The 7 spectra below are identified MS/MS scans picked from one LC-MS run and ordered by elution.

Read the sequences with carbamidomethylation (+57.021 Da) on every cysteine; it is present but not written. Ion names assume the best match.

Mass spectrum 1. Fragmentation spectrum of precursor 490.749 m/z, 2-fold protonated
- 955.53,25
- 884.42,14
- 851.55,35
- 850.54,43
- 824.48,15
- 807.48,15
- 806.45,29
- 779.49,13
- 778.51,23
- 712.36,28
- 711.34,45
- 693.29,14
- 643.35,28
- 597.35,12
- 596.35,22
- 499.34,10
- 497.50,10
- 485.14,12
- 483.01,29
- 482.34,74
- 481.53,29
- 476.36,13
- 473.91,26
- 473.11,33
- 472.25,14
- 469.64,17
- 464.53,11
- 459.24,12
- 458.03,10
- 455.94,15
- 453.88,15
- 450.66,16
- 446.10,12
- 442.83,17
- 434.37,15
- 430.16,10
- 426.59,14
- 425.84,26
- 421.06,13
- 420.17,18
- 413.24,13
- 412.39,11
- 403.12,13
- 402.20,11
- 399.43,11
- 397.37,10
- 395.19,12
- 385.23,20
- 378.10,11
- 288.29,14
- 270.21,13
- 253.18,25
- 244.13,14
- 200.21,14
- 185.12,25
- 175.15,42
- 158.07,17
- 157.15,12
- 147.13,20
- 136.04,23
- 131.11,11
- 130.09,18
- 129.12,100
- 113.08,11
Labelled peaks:
136.04,imm Y
157.15,y1-H2O+
175.15,y1+
253.18,b2-NH3+
270.21,b2+
385.23,b3+
395.19,y3+
434.37,y7++
499.34,b4+
596.35,y5+
643.35,b6+
693.29,y6-H2O+
711.34,y6+
806.45,b7+
807.48,b7+ isotope
Best match: LRDNSGYR
Chance of being right: 99%
Modifications: none | Elemental formula: C40H65N15O14 | Calculated mass: 979.4835 Da

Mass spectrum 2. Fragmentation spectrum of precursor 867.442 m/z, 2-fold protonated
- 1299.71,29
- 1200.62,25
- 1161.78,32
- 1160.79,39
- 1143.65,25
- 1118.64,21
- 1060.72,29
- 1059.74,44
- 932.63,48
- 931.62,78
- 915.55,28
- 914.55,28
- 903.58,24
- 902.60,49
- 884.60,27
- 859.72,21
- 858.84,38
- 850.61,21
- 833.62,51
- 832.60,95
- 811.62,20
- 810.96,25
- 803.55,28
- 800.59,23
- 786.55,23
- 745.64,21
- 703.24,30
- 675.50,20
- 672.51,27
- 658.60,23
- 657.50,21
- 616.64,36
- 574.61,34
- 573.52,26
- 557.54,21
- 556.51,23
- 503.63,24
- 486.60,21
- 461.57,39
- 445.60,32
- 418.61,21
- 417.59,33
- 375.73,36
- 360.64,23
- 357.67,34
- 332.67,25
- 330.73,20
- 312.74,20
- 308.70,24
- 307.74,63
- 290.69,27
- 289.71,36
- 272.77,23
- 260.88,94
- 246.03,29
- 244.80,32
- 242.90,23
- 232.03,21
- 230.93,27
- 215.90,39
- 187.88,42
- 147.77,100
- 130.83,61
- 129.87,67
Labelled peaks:
556.51,b5-H2O+
616.64,y5+ or b11++
657.50,b6-H2O+
675.50,b6+
703.24,y12++
745.64,y6+
786.55,b7-NH3+
803.55,b7+
810.96,y14++
832.60,y7+
833.62,y7+ isotope
858.84,p-H2O++
884.60,b8-H2O+
902.60,b8+
903.58,b8+ isotope
914.55,y8-NH3+
931.62,y8+
932.63,y8+ isotope
1059.74,y9+
1060.72,y9+ isotope
1118.64,b10+
1160.79,y10+
1161.78,y10+ isotope
Best match: LTDDETKVSELQDIK
Chance of being right: 99%
Modifications: none | Elemental formula: C73H124N18O30 | Calculated mass: 1732.8731 Da

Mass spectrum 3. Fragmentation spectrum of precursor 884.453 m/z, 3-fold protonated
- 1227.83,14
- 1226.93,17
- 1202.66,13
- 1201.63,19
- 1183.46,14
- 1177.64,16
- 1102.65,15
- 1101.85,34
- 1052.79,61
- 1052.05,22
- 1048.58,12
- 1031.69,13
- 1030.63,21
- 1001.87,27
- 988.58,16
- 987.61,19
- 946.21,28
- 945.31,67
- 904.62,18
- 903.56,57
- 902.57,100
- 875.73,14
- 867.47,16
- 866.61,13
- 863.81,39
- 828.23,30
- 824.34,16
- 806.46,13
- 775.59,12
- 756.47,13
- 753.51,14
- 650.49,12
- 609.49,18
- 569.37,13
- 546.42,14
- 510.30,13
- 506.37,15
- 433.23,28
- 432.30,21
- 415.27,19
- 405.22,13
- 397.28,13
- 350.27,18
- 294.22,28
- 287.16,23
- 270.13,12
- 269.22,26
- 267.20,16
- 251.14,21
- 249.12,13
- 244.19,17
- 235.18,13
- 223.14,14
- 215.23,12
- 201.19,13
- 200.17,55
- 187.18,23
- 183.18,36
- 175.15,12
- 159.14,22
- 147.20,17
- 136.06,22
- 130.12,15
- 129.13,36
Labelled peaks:
129.13,y1-H2O+
136.06,imm Y
147.20,y1+
183.18,b2-NH3+
200.17,b2+
287.16,b3+
294.22,y2+
432.30,b4-H2O+
433.23,b4-NH3+
506.37,y4+
650.49,b6+
775.59,y15-H2O++
828.23,y16++
863.81,y17++
866.61,b17-H2O++
875.73,b17++
902.57,y8+
903.56,y8+ isotope
945.31,y18++
1001.87,y19++
1030.63,y9+
1031.69,y9+ isotope
1052.05,y20++
1101.85,y21++
1183.46,y22++
1226.93,y23++
Best match: AQSYVTIYASQGGGTHKPPSDIVFK
Chance of being right: 99%
Modifications: none | Elemental formula: C120H183N31O37 | Calculated mass: 2650.3391 Da

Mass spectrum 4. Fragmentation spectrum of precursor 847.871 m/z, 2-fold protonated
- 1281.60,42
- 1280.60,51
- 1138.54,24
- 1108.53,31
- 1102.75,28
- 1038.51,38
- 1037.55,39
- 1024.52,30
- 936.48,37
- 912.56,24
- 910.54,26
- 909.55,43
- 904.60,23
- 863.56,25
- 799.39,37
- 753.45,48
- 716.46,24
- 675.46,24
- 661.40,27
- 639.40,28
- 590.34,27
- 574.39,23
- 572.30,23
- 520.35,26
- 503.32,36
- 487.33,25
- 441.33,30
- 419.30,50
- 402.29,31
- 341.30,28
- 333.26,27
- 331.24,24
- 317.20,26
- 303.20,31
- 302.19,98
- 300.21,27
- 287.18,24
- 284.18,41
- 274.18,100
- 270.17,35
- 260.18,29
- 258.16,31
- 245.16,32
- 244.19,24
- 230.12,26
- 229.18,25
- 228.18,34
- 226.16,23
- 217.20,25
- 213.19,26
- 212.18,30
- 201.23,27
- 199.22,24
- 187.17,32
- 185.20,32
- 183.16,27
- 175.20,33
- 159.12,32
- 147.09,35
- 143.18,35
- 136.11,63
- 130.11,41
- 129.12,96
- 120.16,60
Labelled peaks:
129.12,y1-H2O+
147.09,y1+
159.12,imm W
274.18,a2+
284.18,b2-H2O+
302.19,b2+
333.26,y3+
503.32,y5+
572.30,y6-H2O+
590.34,y6+
661.40,y7+
936.48,y9+
1037.55,y10+
1108.53,y11+
1280.60,y13+
1281.60,y13+ isotope
Best match: DWIGDATCDASGLGEK
Chance of being right: 99%
Modifications: only the fixed ones | Elemental formula: C70H107N19O28S | Calculated mass: 1693.7254 Da

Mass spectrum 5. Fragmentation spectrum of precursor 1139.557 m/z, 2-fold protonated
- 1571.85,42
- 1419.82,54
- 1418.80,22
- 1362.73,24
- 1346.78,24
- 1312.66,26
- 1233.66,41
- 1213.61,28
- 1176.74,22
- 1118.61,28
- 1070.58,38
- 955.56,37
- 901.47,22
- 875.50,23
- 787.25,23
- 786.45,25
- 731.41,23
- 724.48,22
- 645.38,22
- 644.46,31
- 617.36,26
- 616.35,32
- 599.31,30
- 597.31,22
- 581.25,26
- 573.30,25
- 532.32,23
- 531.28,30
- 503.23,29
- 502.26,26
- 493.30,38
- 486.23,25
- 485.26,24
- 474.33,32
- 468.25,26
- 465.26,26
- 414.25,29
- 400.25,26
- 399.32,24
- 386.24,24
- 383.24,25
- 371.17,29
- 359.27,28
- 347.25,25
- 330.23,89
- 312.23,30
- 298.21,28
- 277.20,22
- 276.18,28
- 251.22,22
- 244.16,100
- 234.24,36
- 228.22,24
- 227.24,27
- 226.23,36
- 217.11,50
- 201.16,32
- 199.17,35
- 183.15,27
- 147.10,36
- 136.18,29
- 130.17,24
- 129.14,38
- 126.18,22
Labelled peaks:
129.14,y1-H2O+
136.18,imm Y
147.10,y1+
199.17,b2-H2O+
217.11,b2+
312.23,b3-H2O+
330.23,b3+
359.27,y3+
465.26,a4+
474.33,y4+
493.30,b4+
724.48,y6+
786.45,b7-H2O+
955.56,y8+
1070.58,y9+
1233.66,y10+
1346.78,y11+
1571.85,y13+
Best match: TDIYVDPQLYDACHLDVIK
Chance of being right: 99%
Modifications: only the fixed ones | Elemental formula: C102H156N24O33S | Calculated mass: 2277.0987 Da

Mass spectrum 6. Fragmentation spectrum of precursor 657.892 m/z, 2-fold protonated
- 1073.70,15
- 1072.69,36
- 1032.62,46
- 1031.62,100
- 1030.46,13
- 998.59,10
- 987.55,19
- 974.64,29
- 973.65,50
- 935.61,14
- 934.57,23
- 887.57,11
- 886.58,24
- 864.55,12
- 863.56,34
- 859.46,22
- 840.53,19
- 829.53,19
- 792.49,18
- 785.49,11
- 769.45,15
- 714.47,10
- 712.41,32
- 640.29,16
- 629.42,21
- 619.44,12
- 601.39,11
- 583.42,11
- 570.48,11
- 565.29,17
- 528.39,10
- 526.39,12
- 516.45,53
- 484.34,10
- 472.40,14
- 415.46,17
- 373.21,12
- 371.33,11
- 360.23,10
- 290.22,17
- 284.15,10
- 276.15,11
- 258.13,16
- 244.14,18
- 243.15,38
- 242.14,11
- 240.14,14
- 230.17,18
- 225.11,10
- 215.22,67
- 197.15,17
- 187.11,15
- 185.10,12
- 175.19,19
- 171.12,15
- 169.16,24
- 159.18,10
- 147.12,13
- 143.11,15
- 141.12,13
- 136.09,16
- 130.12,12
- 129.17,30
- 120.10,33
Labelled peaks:
136.09,imm Y
143.11,a2+
171.12,b2+
175.19,y1+
284.15,b3+
516.45,y4+ or y9++
629.42,y5+
792.49,y6+
863.56,y7+
864.55,y7+ isotope
934.57,y8+
935.61,y8+ isotope
1031.62,y9+
1032.62,y9+ isotope
Best match: GIIPAAYLEVLR
Chance of being right: 99%
Modifications: none | Elemental formula: C62H103N15O16 | Calculated mass: 1313.7707 Da

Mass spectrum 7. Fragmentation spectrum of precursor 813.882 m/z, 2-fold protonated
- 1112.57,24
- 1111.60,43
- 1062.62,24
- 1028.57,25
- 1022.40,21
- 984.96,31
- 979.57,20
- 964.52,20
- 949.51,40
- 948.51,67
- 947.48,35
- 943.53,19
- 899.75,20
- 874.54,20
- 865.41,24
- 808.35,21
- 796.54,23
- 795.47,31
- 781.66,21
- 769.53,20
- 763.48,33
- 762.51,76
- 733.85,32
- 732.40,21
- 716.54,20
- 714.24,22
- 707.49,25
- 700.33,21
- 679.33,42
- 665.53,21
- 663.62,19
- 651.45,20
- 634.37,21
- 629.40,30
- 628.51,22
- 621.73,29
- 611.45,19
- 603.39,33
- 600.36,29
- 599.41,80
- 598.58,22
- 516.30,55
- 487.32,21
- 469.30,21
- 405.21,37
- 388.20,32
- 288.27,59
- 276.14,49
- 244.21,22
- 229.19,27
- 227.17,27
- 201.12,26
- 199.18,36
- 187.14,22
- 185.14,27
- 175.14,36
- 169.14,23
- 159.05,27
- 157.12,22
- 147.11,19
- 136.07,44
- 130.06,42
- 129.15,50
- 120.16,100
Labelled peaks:
120.16,imm F
136.07,imm Y
157.12,y1-H2O+
159.05,imm W
175.14,y1+
288.27,y2+
388.20,b3+
516.30,b4+
599.41,y5+
600.36,y5+ isotope
679.33,b5+
762.51,y6+
763.48,y6+ isotope
865.41,b6+
948.51,y7+
949.51,y7+ isotope
1028.57,b7+
1111.60,y8+
1112.57,y8+ isotope
Best match: [-17.0265]-QEFQYWYPVDLR
Chance of being right: 99%
Modifications: cyclisation to pyroglutamate on the N-terminus | Elemental formula: C79H103N17O21 | Calculated mass: 1625.7514 Da

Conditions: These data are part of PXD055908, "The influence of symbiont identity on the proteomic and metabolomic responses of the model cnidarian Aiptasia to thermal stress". Species of origin: Exaiptasia diaphana. The study asks how the identity of the dinoflagellate symbiont (native Breviolum minutum versus non-native Symbiodinium microadriaticum or Durusdinium trenchii) shapes the host proteome and metabolome response of the anemone Aiptasia to heat stress. Inoculated anemones were kept at control temperature or ramped to 32 °C, with 5 replicate jars per symbiont and temperature, and the host fraction was analysed. Experimental condition: material: host tissue fraction (symbionts removed). Protein digestion was performed with trypsin. Instrument used: Orbitrap Fusion Lumos. Fragmentation used: HCD. Fragment masses are of low resolution, good to about 0.5 m/z.